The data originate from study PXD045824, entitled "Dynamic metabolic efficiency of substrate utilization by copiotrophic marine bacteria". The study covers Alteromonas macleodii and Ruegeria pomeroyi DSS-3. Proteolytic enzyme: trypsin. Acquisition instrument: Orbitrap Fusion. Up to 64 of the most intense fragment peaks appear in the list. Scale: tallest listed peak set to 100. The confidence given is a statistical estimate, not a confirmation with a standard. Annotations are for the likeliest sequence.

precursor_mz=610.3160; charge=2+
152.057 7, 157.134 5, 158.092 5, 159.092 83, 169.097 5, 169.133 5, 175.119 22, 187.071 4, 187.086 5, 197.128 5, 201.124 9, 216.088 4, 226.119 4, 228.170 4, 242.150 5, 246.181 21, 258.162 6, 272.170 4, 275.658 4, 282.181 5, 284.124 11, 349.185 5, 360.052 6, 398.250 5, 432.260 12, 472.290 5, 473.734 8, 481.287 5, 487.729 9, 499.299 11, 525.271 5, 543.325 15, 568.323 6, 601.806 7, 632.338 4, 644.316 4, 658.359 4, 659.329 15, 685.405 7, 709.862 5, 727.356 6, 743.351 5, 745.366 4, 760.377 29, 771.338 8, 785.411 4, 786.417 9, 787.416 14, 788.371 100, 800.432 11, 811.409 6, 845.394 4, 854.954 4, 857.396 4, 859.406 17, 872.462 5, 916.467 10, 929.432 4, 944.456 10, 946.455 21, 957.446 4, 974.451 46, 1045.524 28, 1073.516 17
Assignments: 159.092 is immonium W, 228.170 is y2-H2O, 242.150 is internal-AGL, 246.181 is y2, 398.250 is b4, 432.260 is y3, 481.287 is b5-H2O, 487.729 is b8++, 499.299 is b5, 601.806 is prec-NH3++, 659.329 is b6, 760.377 is a7, 771.338 is b7-NH3, 788.371 is b7, 946.455 is a8, 974.451 is b8, 1045.524 is a9, 1073.516 is b9
Peptide matches:
  RAGLTC(cam)EWVK (99%)
Chemical formula: C53H86N16O15S
Calculated mass: 1218.6179 Da
Mass error: -0.4 ppm
Protein: His/Glu/Gln/Arg/opine family ABC transporter, periplasmic His/Glu/Gln/Arg/opine family-binding protein (SPO1306, Q5LTV6)
Species: Ruegeria pomeroyi
Residues the ladder does not order: R1-L4